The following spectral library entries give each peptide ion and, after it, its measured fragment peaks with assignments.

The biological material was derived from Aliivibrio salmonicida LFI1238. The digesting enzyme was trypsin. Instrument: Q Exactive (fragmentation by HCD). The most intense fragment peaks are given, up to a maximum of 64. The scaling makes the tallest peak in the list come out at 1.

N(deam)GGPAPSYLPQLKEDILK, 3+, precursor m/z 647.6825
- (136.076,0.489) = imm Y
- (141.102,0.325)
- (145.061,0.154) = a2
- (147.113,0.366) = y1
- (155.081,0.344)
- (157.097,0.118)
- (157.133,0.311)
- (167.081,0.143)
- (169.097,0.269)
- (172.108,0.102)
- (173.056,0.255) = b2
- (173.128,0.111)
- (175.119,0.238)
- (185.092,0.303)
- (185.128,0.204)
- (185.165,0.135)
- (187.071,0.160)
- (199.180,0.313)
- (203.103,0.117)
- (212.103,0.157) = int GGP
- (226.118,0.433) = int GPA
- (227.175,0.111)
- (230.077,0.140) = b3
- (231.097,0.163)
- (249.160,0.119)
- (251.102,0.154)
- (256.093,0.215)
- (260.197,0.156) = y2
- (279.097,0.246)
- (284.124,0.296)
- (294.181,0.112)
- (309.119,0.101) = b4-H2O
- (323.135,0.102)
- (330.145,0.449) = int PSY-H2O
- (339.203,0.127) = int LPQ
- (341.145,0.136)
- (348.155,0.763) = int PSY
- (350.134,0.229)
- (352.161,0.185)
- (370.172,0.113) = a5
- (373.280,0.122) = y3
- (398.167,0.181) = b5
- (410.216,0.367)
- (413.166,0.197)
- (433.244,0.293)
- (461.239,0.253) = int PSYL
- (515.297,0.227)
- (526.251,0.139)
- (542.324,0.335) = y9++
- (711.367,0.141) = int PQLKED
- (722.372,0.157)
- (723.913,0.121) = y12++
- (731.441,0.188)
- (745.444,0.105) = y6
- (771.436,0.186)
- (772.440,0.556) = y13++
- (819.424,0.717)
- (823.504,0.317)
- (824.437,0.129)
- (824.518,0.133)
- (830.510,0.213)
- (937.531,0.188)
- (1083.640,1.000) = y9
- (1196.726,0.110) = y10
Match confidence: near certain, 98%

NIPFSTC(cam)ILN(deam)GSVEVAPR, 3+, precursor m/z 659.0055
- (136.076,0.182)
- (141.102,0.115)
- (143.118,0.097)
- (147.113,0.192)
- (155.118,0.151)
- (169.061,0.087)
- (169.134,0.175)
- (173.128,0.083)
- (175.119,0.174) = y1
- (177.102,0.236)
- (183.113,0.246)
- (183.149,0.140)
- (185.165,0.111)
- (186.087,0.096)
- (187.071,0.134)
- (187.108,0.090)
- (197.128,0.107)
- (199.181,0.146)
- (200.139,1.000) = a2
- (201.123,0.198)
- (205.097,0.142)
- (211.144,0.149)
- (215.139,0.085)
- (217.134,0.282)
- (228.134,0.254) = b2
- (229.118,0.155)
- (243.134,0.089)
- (245.129,0.216)
- (255.145,0.183) = y2-NH3
- (260.197,0.087)
- (272.172,0.265) = y2
- (300.155,0.114) = int EVA
- (326.168,0.086)
- (332.160,0.129) = int PFS
- (343.209,0.281) = y3
- (415.197,0.084)
- (432.246,0.079)
- (442.277,0.338) = y4
- (490.277,0.156)
- (545.305,0.105)
- (555.325,0.113)
- (571.320,0.468) = y5
- (593.239,0.097) = int PFSTC(cam)
- (615.315,0.081)
- (619.321,0.094)
- (670.386,0.141) = y6
- (706.322,0.129) = int PFSTC(cam)I
- (711.380,0.111)
- (733.362,0.150)
- (756.445,0.109)
- (757.421,0.080) = y7
- (780.414,0.120)
- (780.915,0.196)
- (807.460,0.102)
- (814.442,0.352) = y8
- (831.423,0.086)
- (832.428,0.104)
- (837.958,0.081)
- (848.436,0.137)
- (929.469,0.480) = y9
- (947.451,0.165)
- (1007.582,0.181)
- (1042.555,0.186) = y10
- (1209.602,0.093)
Match confidence: near certain, 99%

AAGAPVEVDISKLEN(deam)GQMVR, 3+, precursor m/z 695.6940
- (155.081,0.079)
- (159.092,0.047)
- (169.097,0.139) = int AP
- (169.133,0.411) = int PV-CO
- (175.119,0.156) = y1
- (183.113,0.045) = int IS-H2O
- (186.124,0.038)
- (187.086,0.040)
- (197.128,0.279) = int PV
- (200.103,1.000) = b3
- (201.123,0.090) = int IS
- (211.108,0.029) = int VE-H2O
- (214.118,0.046)
- (216.134,0.082) = int SK
- (226.118,0.101) = int GAP
- (228.098,0.036)
- (229.118,0.076) = int VE
- (243.145,0.339) = a4
- (257.161,0.030) = y2-NH3
- (271.140,0.179) = b4
- (272.175,0.084)
- (274.187,0.043) = y2
- (300.170,0.047)
- (326.135,0.058) = int EVD-H2O
- (326.171,0.345) = int PVE
- (344.145,0.077) = int EVD
- (397.244,0.040)
- (425.239,0.112) = int PVEV
- (522.256,0.029)
- (540.266,0.225) = int PVEVD
- (581.798,0.048) = y10++
- (590.308,0.522) = y5
- (605.649,0.064)
- (605.983,0.085)
- (638.339,0.040) = y11++
- (653.351,0.045) = int PVEVDI
- (666.339,0.059)
- (686.371,0.032)
- (705.334,0.308) = y6
- (745.387,0.087) = y13++
- (800.903,0.048) = y14-H2O++
- (801.403,0.060) = y14-NH3++
- (808.432,0.051)
- (809.908,0.174) = y14++
- (834.377,0.267) = y7
- (848.497,0.039)
- (859.445,0.071) = y15++
- (868.478,0.030)
- (894.928,0.098)
- (899.464,0.033) = y16-NH3++
- (907.969,0.303) = y16++
- (947.461,0.271) = y8
- (971.999,0.058) = y18++
- (1008.545,0.032)
- (1075.556,0.114) = y9
- (1110.608,0.036)
- (1162.588,0.279) = y10
- (1194.611,0.122)
- (1225.635,0.035)
- (1275.673,0.099) = y11
- (1331.672,0.036)
- (1390.700,0.147) = y12
- (1489.767,0.064) = y13
- (1618.808,0.039) = y14
Match confidence: near certain, 99%

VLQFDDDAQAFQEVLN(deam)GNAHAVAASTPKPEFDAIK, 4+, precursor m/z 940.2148
- (258.109,0.339) = int QE
- (259.108,0.130)
- (276.134,0.410) = int QF
- (302.099,0.085) = int DDA
- (331.234,0.225) = y3
- (341.218,0.487) = b3
- (346.088,0.167) = int DDD
- (347.172,0.155) = int QAF
- (357.177,0.128) = int QEV
- (374.134,0.100)
- (391.161,0.089) = int QFD
- (405.177,0.241) = int FQE
- (417.125,0.136) = int DDDA
- (476.214,0.141) = int AFQE
- (489.199,0.085) = int PEFD
- (493.156,0.091) = int FDDD
- (495.195,0.155)
- (504.245,0.104) = int LQFD
- (560.235,0.107) = int PEFDA
- (564.194,0.090)
- (566.233,0.179)
- (593.331,0.121) = y5
- (604.188,0.130)
- (616.222,0.113)
- (665.299,0.159)
- (675.226,0.128)
- (679.315,0.098)
- (680.348,0.124) = y20+++
- (692.252,0.120)
- (718.040,0.111) = y21+++
- (736.337,0.115)
- (763.288,0.092)
- (778.383,0.147)
- (807.375,0.100)
- (819.426,0.508) = y7
- (841.449,0.136) = y16++
- (873.337,0.085)
- (874.325,0.160)
- (891.346,0.085)
- (898.468,0.157)
- (904.401,0.094) = b8
- (946.962,0.086)
- (962.501,0.392) = y19++
- (1011.509,0.131) = y20-NH3++
- (1020.014,1.000) = y20++
- (1032.462,0.137) = b9
- (1044.577,0.396) = y9
- (1067.552,0.110) = y21-H2O++
- (1076.557,0.680) = y21++
- (1096.558,0.093)
- (1103.501,0.221) = b10
- (1126.091,0.250) = y22++
- (1145.622,0.135) = y10
- (1181.607,0.095) = y23-H2O++
- (1190.609,0.191) = y23++
- (1232.658,0.181) = y11
- (1246.133,0.145) = y24-NH3++
- (1262.704,0.161)
- (1303.693,0.226) = y12
- (1328.177,0.120) = y25++
- (1363.706,0.089) = y26++
- (1374.728,0.376) = y13
- (1473.796,0.205) = y14
- (1544.834,0.179) = y15
Match confidence: near certain, 98%